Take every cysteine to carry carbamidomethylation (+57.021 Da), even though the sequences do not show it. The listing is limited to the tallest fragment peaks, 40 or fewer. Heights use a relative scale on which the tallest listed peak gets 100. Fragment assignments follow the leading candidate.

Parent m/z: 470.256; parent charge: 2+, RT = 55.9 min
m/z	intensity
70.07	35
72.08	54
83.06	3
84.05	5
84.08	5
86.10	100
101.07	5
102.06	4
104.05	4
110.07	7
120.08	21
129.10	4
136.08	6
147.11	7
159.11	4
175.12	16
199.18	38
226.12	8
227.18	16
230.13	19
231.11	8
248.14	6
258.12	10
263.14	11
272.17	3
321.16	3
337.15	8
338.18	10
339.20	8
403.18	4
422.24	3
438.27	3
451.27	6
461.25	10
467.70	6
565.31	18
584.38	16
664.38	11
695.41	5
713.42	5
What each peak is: 86.10 (immonium L/I); 72.08 (immonium V); 120.08 (immonium F); 565.31 (y4); 175.12 (y1); 664.38 (y5); 258.12 (b2-H2O); 461.25 (precursor-H2O(2+)); 338.18 (y2); 248.14 (a2); 136.08 (immonium Y); 451.27 (y3); 84.05 (immonium Q-NH3); 101.07 (a1); 321.16 (y2-NH3)
ID: QFVNIYR
How sure: 99%
Other contenders: none
Modified residues: none; Calculated monoisotopic mass: 938.4974 Da; Share of listed intensity explained: 54%; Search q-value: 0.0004; Species: Dicentrarchus labrax; Measured neutral mass: 938.497 Da; Residues the ladder does not order: Q1-F2

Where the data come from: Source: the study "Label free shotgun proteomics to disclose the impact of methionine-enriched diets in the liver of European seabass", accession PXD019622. The sample material stems from Dicentrarchus labrax. Experimental condition: material: liver; time: 85 days of feeding. Proteins were digested with trypsin. Instrument of acquisition: Q Exactive.